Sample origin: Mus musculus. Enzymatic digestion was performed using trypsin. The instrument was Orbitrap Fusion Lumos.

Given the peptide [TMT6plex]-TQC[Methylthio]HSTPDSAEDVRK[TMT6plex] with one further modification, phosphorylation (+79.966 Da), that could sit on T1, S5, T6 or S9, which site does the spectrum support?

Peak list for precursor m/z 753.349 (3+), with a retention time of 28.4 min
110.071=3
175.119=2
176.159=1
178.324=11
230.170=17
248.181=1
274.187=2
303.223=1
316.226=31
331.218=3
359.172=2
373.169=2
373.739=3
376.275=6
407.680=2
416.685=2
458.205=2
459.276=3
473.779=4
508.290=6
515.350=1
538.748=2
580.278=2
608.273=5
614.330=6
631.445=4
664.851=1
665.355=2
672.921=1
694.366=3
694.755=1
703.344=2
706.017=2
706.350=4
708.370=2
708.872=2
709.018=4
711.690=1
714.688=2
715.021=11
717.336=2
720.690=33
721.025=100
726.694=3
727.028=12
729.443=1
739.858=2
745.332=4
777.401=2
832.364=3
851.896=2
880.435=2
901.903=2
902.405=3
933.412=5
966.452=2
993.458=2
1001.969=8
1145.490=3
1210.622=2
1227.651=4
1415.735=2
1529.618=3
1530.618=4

With the modification on S9 there is a fit to b6 at 933.412 and b8 at 1145.490; with it on T6 there is not. When tested against b5 at 832.364, b6 at 933.412 and b8 at 1145.490, the placement at S9 holds and the placement at S5 does not. A modification at S9 accounts for b3 at 608.273, b4 at 745.332 and b6 at 933.412, whereas one at T1 does not. S9 is the modified position, so the peptide reads [TMT6plex]-TQC[Methylthio]HSTPDS[Phospho]AEDVRK[TMT6plex].

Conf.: 99%
Labelled peaks:
376.275 y1
631.445 y3
316.226 y3^2+
373.739 y4^2+
473.779 y6^2+
331.218 b1
459.276 b2
608.273 b3
745.332 b4
373.169 b4^2+
832.364 b5
416.685 b5^2+
933.412 b6
1145.490 b8
515.350 y2-NH3
729.443 y4-NH3
508.290 y7-H3PO4^2+
1227.651 y9-H3PO4
614.330 y9-H3PO4^2+
664.851 y10-H3PO4^2+
1415.735 y11-H3PO4
708.370 y11-H3PO4^2+
407.680 b5-H2O^2+
458.205 b6-H2O^2+
1529.618 b12-H3PO4
303.223 a1
580.278 a3
717.336 a4
720.690 parent-H3PO4^3+
110.071 imm. H
230.170 cleaved tag
665.355 y10-H3PO4^2+ isotope
708.872 y11-H3PO4^2+ isotope
1530.618 b12-H3PO4 isotope